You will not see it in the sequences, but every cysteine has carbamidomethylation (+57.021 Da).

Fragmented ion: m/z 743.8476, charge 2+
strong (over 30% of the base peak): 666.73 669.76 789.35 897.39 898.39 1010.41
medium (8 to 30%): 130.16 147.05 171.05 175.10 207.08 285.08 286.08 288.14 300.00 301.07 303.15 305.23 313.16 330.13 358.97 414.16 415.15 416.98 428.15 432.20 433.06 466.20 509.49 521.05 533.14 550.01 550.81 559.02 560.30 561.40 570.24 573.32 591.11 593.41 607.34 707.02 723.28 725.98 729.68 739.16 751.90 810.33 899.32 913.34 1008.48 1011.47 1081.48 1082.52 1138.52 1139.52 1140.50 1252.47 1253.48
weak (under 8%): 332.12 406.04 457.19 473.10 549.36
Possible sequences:
1. FSNGAISSYQEQR: 99%
Chemical formula: C63H95N19O23; Calculated monoisotopic mass: 1485.6848 Da; Precursor mass error: -2.8 ppm; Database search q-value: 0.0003; From protein: Deoxyribodipyrimidine photo-lyase (Tery_1113, Q116U8); Species: Trichodesmium erythraeum; Residues whose order the peaks leave open: F1-S2
Identified fragments: y7 897.39, y7 iso1 898.39, y8 1010.41, y6 810.33, y10 1138.52, y2-H2O 285.08, y8 iso1 1011.47, y3 432.20, y2 303.15, y4 560.30, y1 175.10, y5 723.28, y3-H2O 414.16, a2 207.08, y9 1081.48, y10 iso1 1139.52, y11 1252.47, b6-NH3 573.32, y3 iso1 433.06, b3-NH3 332.12, b4 406.04

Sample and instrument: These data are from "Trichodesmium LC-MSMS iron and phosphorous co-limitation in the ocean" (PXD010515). The sample originates from Trichodesmium erythraeum IMS101. Sample conditions: strain: IMS101. The digesting enzyme was trypsin. Data acquired on Orbitrap Fusion. Fragment masses are of low resolution, good to about 0.5 m/z.